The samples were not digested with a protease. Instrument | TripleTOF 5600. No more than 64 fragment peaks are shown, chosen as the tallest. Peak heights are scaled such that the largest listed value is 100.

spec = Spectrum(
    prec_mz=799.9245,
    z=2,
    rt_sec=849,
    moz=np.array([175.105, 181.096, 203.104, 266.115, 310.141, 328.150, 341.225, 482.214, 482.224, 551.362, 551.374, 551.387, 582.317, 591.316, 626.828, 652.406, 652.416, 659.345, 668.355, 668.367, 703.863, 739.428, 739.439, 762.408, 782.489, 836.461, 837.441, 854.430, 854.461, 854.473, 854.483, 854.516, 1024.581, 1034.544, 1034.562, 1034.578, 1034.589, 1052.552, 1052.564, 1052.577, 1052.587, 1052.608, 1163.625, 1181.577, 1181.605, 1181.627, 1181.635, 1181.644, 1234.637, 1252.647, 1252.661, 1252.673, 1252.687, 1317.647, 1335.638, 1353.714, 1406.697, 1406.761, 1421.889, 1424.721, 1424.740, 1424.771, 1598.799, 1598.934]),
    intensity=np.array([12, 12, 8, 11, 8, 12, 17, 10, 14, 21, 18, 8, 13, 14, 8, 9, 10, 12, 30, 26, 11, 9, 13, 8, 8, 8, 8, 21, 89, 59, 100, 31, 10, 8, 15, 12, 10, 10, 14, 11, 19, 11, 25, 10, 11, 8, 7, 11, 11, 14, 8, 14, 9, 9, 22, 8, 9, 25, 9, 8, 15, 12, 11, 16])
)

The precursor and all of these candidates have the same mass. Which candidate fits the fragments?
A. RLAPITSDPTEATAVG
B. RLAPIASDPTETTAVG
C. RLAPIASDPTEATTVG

(A)

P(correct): 0.99
Explained peaks: {"175.105": "y2", "341.225": "b3", "551.362": "b5", "652.416": "b6", "739.439": "b7", "854.473": "b8", "1052.577": "b10", "1181.627": "b11", "591.316": "b11++", "1252.647": "b12", "626.828": "b12++", "1353.714": "b13", "1424.740": "b14", "762.408": "b15++", "1424.721": "y15-H2O", "836.461": "b8-H2O", "837.441": "b8-NH3", "1034.562": "b10-H2O", "1163.625": "b11-H2O", "582.317": "b11-H2O++", "1234.637": "b12-H2O", "668.355": "b13-H2O++", "703.863": "b14-H2O++", "1024.581": "a10", "310.141": "internal PTE-H2O", "328.150": "internal PTE"}